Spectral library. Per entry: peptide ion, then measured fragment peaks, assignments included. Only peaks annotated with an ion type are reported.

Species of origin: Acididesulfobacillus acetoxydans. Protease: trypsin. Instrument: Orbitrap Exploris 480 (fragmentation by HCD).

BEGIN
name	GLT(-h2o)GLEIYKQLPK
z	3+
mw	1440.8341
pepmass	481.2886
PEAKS
101.072[1655] (imm Q)
102.056[1095] (imm E)
129.103[9658] (y1-H2O)
130.087[2174] (y1-NH3)
136.076[6425] (imm Y)
143.119[4361] (a2)
147.114[3310] (y1)
171.114[2043] (b2)
226.157[3202] (a3)
244.167[10000] (y2)
254.152[1375] (b3)
283.180[978] (a4)
292.167[1013] (internal-YK)
311.174[1434] (b4)
357.252[1760] (y3)
370.247[1447] (internal-KQL)
388.739[1650] (y6++)
396.264[1484] (a5)
424.258[2557] (b5)
424.585[1071] (y11+++)
445.281[1492] (y7++)
468.285[1586] (y4-NH3)
485.314[2283] (y4)
509.806[1455] (y8++)
533.311[1627] (internal-IYKQ)
534.302[1835] (b10-H2O++)
535.293[1217] (b6-H2O)
543.309[2679] (b10++)
553.300[6509] (b6)
566.346[954] (y9++)
594.855[2881] (y10++)
599.850[1058] (b11++)
613.408[4458] (y5)
638.388[949] (a7)
666.387[4009] (b7)
776.468[5599] (y6)
829.447[1851] (b8)
889.554[1863] (y7)
957.555[1127] (b9)
1018.598[1408] (y8)
END
Estimated probability: 90%

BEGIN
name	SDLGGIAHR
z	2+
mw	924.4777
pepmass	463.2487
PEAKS
110.072[812] (imm H)
143.119[243] (internal-LG-CO)
171.114[442] (internal-LG)
175.072[902] (a2)
175.120[1520] (y1)
201.124[488] (internal-DL-CO)
203.068[1935] (b2)
228.135[356] (internal-LGG)
229.121[186] (internal-DL)
277.166[402] (y5++)
305.676[1156] (y6++)
312.180[840] (y2)
316.154[360] (b3)
362.220[1693] (y7++)
366.192[238] (y3-NH3)
383.218[2042] (y3)
412.184[242] (b5-H2O)
419.732[325] (y8++)
430.198[203] (b5)
454.240[317] (precursor-H2O++)
496.301[726] (y4)
553.323[2722] (y5)
593.320[599] (y6-NH3)
610.346[10000] (y6)
723.429[2339] (y7)
END
Estimated probability: 99%